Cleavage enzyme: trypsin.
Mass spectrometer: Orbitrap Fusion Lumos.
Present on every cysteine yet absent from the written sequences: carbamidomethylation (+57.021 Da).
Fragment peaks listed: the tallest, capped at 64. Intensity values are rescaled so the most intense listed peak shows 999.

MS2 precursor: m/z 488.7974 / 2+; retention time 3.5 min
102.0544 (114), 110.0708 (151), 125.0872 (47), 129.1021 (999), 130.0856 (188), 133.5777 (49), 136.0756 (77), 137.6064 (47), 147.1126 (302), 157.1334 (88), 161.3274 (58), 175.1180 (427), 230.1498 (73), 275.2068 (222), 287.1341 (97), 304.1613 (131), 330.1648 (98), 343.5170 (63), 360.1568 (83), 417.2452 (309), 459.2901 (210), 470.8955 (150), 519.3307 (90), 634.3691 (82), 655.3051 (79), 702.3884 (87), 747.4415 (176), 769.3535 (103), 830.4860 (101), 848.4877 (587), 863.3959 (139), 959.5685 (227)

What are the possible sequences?
KTLDMIKK (very high)

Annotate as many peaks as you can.
mz,ion
129.10,y(1)-18
130.09,y(1)-17
147.11,y(1)
230.15,b(2)
275.21,y(2)
330.16,TLD internal
360.16,LDM internal
519.33,y(4)
702.39,b(6)
747.44,y(6)
830.49,b(7)
848.49,y(7)

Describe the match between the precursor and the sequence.
Since the calculated m/z is 488.7966, the error works out to +1.6 ppm.